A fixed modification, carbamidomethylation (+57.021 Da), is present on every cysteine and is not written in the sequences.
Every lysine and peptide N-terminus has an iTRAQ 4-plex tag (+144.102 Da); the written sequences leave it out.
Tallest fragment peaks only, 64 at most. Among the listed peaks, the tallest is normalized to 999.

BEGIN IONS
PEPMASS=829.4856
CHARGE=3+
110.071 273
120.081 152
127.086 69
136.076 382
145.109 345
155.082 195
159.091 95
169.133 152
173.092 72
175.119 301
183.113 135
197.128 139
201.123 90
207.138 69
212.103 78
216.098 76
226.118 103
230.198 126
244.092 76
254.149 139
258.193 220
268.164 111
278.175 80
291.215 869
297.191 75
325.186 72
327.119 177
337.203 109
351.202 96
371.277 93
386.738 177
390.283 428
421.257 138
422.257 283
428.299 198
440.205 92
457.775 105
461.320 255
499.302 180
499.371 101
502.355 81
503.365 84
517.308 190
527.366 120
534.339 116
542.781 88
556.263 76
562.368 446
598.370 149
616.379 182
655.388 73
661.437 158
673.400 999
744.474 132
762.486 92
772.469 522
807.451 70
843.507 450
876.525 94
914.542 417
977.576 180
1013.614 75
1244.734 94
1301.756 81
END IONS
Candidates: {"LTGTVGVAAVTAGPGLTNTVTAVK": "99%"}
Mass error: -0.4 ppm
Explained intensity: 65%
Cleavages seen: 18 of 23
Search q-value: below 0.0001
Source protein: 2-hydroxyacyl-CoA lyase 2 (Ilvbl, Q8BU33)
Position in protein: 111-134
Organism: Mus musculus
Observed mass: 2485.435 Da
Fragment annotation:
* 673.400 = b6
* 291.215 = y1
* 772.469 = b7
* 843.507 = b8
* 562.368 = y4
* 390.283 = y2
* 914.542 = b9
* 145.109 = intact tag
* 461.320 = y3
* 258.193 = b1
* 155.082 = GP internal
* 517.308 = b4
* 616.379 = b5
* 499.302 = b4-H2O
* 977.576 = y8
* 661.437 = y5
* 598.370 = b5-H2O
* 183.113 = TV-H2O internal
* 744.474 = y6-H2O
* 230.198 = a1
* 268.164 = PGL internal
* 226.118 = AGP internal
* 1244.734 = y11
* 876.525 = y7
* 762.486 = y6
* 201.123 = TV internal
* 1301.756 = y12
* 212.103 = GPG internal
* 216.098 = TN internal
* 1013.614 = b10
* 655.388 = b6-H2O
* 325.186 = GPGL internal
* 173.092 = TA internal
* 127.086 = GP-CO internal

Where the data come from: The sample was sourced from Mus musculus. Conditions of this sample: material: sperm; itraq mix: Cmtm4 knockout and wild type. The enzyme used for digestion was trypsin. The instrument in this experiment was Q Exactive.